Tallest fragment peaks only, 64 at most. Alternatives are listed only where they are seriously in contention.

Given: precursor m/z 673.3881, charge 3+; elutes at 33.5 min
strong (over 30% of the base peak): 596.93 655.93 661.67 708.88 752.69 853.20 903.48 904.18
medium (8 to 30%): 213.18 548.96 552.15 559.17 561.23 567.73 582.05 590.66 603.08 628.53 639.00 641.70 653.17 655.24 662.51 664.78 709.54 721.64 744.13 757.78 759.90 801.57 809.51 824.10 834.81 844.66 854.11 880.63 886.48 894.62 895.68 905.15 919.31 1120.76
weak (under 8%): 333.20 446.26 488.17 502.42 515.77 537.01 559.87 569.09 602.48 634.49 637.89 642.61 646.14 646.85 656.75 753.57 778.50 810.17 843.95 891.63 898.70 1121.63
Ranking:
1) VLTSNSAPQPHTILLLGTR, 0.99
Mods: none
Intensity explained: 33%
Protein: Aminopeptidase, putative (Tb11.02.0070, Q386R3)
Location: 47-65
Species: Trypanosoma brucei
Measured neutral mass: 2017.142 Da
Residues the ladder does not order: V1-L2, A7-Q9, P10-H11, T12-L14, G17-R19
Annotated peaks: 213.18 is b2, 333.20 is y3, 446.26 is y4, 559.17 is y5, 561.23 is y10++, 569.09 is y16+++, 655.24 is b7-H2O or y6-NH3, 708.88 is y13++, 752.69 is y14++, 809.51 is y15++, 853.20 is y16++, 886.48 is y8, 894.62 is y17-H2O++, 903.48 is y17++, 1120.76 is y10, 1121.63 is y10 iso1

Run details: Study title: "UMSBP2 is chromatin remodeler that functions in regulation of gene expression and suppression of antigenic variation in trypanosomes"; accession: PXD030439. Sample organism: Trypanosoma brucei. Experimental condition: material: cell lysate; treatment: affinity pull-down with TbUMSBP2 bait; extract: high-salt eluate, SDS-PAGE gel band, tryptic digest. Proteins were cut into peptides with trypsin. Instrument: LTQ Orbitrap (fragmentation by CID). The fragment scans are low resolution (about ±0.5 m/z).